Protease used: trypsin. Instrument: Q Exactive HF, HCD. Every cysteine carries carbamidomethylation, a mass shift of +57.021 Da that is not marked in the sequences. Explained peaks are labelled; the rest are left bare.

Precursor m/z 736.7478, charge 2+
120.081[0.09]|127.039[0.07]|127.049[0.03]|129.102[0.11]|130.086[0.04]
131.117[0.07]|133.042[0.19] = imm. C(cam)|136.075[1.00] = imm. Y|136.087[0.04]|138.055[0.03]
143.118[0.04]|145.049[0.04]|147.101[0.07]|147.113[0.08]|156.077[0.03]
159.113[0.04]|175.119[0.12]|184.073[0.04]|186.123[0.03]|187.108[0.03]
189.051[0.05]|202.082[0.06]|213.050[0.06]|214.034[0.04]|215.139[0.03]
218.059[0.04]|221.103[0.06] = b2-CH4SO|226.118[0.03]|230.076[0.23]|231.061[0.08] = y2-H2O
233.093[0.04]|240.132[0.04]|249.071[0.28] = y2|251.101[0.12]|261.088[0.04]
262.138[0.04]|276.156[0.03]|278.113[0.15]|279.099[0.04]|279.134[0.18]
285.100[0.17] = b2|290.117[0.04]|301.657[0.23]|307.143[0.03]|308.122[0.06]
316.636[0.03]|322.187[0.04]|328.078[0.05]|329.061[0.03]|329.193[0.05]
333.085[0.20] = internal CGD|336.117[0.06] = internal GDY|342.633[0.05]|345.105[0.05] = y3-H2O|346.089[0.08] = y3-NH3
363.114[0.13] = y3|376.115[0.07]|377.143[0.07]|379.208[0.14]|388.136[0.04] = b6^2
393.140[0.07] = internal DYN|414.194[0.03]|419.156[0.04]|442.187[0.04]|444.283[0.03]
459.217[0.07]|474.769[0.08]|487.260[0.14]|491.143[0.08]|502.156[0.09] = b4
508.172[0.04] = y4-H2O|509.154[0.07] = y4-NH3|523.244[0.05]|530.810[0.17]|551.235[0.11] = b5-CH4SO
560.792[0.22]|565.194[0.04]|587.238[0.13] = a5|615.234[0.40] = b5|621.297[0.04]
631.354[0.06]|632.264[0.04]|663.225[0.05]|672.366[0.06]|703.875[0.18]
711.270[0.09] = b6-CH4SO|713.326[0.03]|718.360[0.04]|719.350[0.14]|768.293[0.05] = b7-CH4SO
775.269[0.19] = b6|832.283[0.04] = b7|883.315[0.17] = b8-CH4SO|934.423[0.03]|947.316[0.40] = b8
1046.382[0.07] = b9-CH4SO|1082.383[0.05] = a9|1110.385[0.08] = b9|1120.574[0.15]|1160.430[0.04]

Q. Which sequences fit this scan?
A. HM[Oxidation]CGLCGDYNDD (98%)

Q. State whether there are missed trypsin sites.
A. None were missed.

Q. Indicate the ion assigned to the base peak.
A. m/z 136.075 is assigned as imm. Y, that is, the immonium ion of tyrosine.

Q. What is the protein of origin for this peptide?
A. Mucin-2 (Fcgbpl1, E9PVG8), residues 967 to 978.